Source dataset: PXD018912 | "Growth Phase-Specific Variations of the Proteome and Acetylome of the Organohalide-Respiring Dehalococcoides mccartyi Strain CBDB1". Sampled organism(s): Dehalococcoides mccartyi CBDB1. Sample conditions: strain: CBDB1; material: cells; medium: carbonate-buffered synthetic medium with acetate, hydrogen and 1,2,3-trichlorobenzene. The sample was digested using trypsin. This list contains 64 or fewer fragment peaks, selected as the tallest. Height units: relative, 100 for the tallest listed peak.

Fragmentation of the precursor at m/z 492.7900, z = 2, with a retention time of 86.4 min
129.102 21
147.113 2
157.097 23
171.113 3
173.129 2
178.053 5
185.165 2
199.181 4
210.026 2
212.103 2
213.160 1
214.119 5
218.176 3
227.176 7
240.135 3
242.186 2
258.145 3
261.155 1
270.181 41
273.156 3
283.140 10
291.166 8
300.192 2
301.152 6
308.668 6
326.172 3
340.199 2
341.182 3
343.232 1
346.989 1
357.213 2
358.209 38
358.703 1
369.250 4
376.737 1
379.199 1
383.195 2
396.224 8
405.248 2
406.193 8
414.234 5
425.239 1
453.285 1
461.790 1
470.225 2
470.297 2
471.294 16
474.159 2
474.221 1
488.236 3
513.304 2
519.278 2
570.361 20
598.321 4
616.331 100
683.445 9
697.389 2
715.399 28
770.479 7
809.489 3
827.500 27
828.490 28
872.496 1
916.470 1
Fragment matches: {"y1": 147.113, "y3": 291.166, "y4": 406.193, "y5": 519.278, "y6": 616.331, "y6^2": 308.668, "y7": 715.399, "y8": 828.490, "b1": 157.097, "b2": 270.181, "b3": 369.250, "y3-H2O": 273.156, "y6-H2O": 598.321, "y7-H2O": 697.389, "a1": 129.102, "a2": 242.186, "LV-CO internal": 185.165, "LV internal": 213.160, "PLD internal": 326.172, "PLDG internal": 383.195, "VPLD internal": 425.239, "PLDGS internal": 470.225}
Rank 1: [Carbamyl]-ILVPLDGSK
How sure: 0.80
Close rivals: anything else, probability 0.20